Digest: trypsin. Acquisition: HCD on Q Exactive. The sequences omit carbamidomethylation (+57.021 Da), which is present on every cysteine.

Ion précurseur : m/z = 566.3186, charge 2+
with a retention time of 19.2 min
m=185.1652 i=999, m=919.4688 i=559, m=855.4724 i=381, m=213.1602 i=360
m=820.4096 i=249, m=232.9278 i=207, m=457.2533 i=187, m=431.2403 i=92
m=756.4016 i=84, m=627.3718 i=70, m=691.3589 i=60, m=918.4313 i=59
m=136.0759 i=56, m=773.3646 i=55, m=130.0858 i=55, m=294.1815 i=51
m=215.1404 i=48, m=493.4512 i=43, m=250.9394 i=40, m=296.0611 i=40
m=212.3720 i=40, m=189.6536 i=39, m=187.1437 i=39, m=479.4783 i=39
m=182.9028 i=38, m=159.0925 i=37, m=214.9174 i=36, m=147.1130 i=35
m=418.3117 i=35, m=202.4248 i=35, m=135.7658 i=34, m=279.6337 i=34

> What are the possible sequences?
VIVEM(+15.99)IHFK (prob. 0.99)

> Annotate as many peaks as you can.
147.1130 is y1, 294.1815 is y2, 431.2403 is y3, 691.3589 is y5, 820.4096 is y6, 919.4688 is y7, 213.1602 is b2, 130.0858 is y1-NH3, 756.4016 is y6-CH4SO, 855.4724 is y7-CH4SO, 185.1652 is a2

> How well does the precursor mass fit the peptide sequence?
Calc. m/z 566.3152, error +6.0 ppm.

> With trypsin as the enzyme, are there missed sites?
Zero.

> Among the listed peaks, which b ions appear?
b2.

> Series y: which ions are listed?
y1, y2, y3, y5, y6 and y7.